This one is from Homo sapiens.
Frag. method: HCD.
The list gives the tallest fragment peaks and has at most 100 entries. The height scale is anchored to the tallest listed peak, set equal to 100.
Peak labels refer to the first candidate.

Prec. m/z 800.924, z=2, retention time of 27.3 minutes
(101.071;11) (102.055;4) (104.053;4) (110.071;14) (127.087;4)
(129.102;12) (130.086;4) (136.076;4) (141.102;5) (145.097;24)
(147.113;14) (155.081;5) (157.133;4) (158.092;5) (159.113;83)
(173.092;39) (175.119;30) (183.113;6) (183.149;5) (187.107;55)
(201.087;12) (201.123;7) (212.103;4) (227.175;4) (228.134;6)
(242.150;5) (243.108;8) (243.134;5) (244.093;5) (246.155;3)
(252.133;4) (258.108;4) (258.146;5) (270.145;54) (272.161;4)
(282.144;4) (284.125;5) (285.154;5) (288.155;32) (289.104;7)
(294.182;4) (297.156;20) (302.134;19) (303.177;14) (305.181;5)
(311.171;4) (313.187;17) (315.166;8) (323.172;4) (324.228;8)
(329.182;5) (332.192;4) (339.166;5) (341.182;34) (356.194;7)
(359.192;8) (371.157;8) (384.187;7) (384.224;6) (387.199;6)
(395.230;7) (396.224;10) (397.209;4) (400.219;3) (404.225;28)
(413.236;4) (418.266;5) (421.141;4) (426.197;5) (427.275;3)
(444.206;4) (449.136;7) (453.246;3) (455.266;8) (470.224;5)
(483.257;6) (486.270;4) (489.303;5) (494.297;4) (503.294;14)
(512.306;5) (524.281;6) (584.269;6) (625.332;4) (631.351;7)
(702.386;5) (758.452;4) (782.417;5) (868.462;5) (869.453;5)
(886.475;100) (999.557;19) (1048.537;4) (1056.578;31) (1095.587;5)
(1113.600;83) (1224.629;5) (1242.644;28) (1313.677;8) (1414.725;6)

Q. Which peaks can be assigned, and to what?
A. 175.119 y1 +R | 246.155 y2 +A | 303.177 y3 +G | 404.225 y4 +T | 503.294 y5 +V | 631.351 y6 +Q | 702.386 y7 +A | 886.475 y9 +SP | 999.557 y10 +L | 1056.578 y11 +G | 1113.600 y12 +G | 1242.644 y13 +E | 1313.677 y14 +A | 1414.725 y15 +T | 187.107 b2 +SV | 288.155 b3 +T | 359.192 b4 +A | 158.092 y1-NH3 | 387.199 y4-NH3 | 486.270 y5-NH3 | 782.417 y8-NH3 | 868.462 y9-H2O | 869.453 y9-NH3 | 1095.587 y12-H2O | 1224.629 y13-H2O | 270.145 b3-H2O | 341.182 b4-H2O | 470.224 b5-H2O | 584.269 b7-H2O | 159.113 a2 | 145.097 internal TA-CO | 155.081 internal TA-H2O | 173.092 internal TA | 183.113 internal VT-H2O | 201.087 internal AE | 201.123 internal VT | 228.134 internal QV | 244.093 internal EGG | 258.108 internal AEG | 258.146 internal GLS | 272.161 internal VTA | 284.125 internal TAE-H2O | 297.156 internal PAQ | 302.134 internal TAE | 311.171 internal QVT-H2O | 315.166 internal GGLS | 329.182 internal QVT | 384.187 internal SPAQ | 396.224 internal PAQV | 400.219 internal AQVT | 101.071 imm. Q | 102.055 imm. E

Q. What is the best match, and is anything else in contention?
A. {"SVTAEGGLSPAQVTGAR": "secure"}

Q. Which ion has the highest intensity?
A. The ion y9 gives the peak at m/z 886.475; it corresponds to the last 9 residues (SPAQVTGAR), charge 1+.

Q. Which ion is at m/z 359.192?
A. m/z 359.192 is assigned as b4, that is, the first 4 residues (SVTA), charge 1+.

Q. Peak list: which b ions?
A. b2, b3 and b4.